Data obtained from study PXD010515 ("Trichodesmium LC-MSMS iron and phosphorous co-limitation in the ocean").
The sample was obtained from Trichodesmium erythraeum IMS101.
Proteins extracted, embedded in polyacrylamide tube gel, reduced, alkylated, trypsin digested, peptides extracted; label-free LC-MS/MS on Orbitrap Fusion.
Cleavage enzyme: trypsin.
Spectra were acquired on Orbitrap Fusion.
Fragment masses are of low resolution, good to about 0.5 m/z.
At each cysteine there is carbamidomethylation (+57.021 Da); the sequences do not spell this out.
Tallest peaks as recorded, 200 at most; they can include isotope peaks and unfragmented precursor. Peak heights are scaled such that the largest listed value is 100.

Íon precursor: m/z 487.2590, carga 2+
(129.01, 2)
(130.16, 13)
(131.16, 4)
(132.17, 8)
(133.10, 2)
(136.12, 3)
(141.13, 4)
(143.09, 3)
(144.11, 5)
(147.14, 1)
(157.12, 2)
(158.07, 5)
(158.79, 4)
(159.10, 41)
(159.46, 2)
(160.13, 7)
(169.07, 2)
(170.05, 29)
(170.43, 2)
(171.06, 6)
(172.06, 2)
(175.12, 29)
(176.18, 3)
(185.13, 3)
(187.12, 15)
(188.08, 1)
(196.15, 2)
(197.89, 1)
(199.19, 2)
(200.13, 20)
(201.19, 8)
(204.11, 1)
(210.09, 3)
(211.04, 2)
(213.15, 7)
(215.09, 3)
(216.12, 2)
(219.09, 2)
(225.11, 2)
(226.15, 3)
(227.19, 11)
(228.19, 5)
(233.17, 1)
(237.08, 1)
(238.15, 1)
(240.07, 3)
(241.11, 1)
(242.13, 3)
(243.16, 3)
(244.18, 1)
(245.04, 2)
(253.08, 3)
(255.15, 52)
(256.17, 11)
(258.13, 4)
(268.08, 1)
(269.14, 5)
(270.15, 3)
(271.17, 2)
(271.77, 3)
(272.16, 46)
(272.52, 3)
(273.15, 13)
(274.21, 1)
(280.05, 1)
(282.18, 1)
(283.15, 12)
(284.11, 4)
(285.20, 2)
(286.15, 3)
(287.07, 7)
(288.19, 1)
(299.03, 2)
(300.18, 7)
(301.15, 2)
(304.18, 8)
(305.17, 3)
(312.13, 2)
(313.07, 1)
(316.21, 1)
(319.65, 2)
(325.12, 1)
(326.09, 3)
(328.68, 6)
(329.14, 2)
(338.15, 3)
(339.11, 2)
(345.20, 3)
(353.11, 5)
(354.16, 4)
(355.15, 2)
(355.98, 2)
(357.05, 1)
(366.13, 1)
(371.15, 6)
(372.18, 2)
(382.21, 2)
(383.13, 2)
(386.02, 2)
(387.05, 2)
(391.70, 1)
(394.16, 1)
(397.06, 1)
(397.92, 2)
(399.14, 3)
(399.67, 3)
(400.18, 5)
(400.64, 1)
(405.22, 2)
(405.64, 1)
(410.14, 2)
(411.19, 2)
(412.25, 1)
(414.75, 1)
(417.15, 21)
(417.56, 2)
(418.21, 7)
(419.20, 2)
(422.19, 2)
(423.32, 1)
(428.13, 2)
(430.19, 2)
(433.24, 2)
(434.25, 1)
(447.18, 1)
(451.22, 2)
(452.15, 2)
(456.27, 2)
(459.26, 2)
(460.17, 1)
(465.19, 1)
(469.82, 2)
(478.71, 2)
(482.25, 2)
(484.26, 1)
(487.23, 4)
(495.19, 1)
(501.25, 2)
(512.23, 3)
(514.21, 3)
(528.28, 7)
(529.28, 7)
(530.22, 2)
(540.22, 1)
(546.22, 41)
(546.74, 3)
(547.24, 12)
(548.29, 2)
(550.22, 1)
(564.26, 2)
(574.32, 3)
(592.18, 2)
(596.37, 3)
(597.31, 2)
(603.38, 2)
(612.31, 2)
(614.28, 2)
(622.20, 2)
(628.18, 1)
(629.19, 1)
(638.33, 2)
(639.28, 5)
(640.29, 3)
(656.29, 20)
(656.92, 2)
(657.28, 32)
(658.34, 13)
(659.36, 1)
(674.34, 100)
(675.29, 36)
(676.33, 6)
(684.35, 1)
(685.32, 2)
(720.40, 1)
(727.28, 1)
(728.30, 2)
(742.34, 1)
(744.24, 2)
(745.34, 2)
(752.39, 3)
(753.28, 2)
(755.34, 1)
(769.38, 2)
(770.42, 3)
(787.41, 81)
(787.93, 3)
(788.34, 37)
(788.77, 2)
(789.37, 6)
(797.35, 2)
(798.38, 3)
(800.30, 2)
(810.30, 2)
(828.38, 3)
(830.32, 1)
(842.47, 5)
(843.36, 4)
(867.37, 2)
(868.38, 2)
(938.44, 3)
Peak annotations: y1+ 175.12 | y2+ 304.18 | y3+ 417.15 | y4+ 546.22 | y5+ 674.34 | y6+ 787.41 | b2+ 300.18 | y1-H2O+ 157.12 | y1-NH3+ 158.07 | y2-H2O+ 286.15 | y2-NH3+ 287.07 | y4-H2O+ 528.28 | y5-H2O+ 656.29 | y5-NH3+ 657.28 | y6-NH3+ 770.42 | b2-NH3+ 283.15 | b3-NH3+ 411.19 | a2+ 272.16 | y5-NH3+ iso1 658.34 | y5+ iso1 675.29
Top hit: WLQELER
Certainty: high, 85%
Not ruled out: WIQELER [very low, 15%]
Mods: none | Calculated monoisotopic mass: 972.5029 Da | Mass error: +0.6 ppm | Intensity explained: 41% | Cleavages seen: 6 of 6 | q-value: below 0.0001 | Precursor neutral mass: 972.503 Da | Order not fixed by the main ion series: none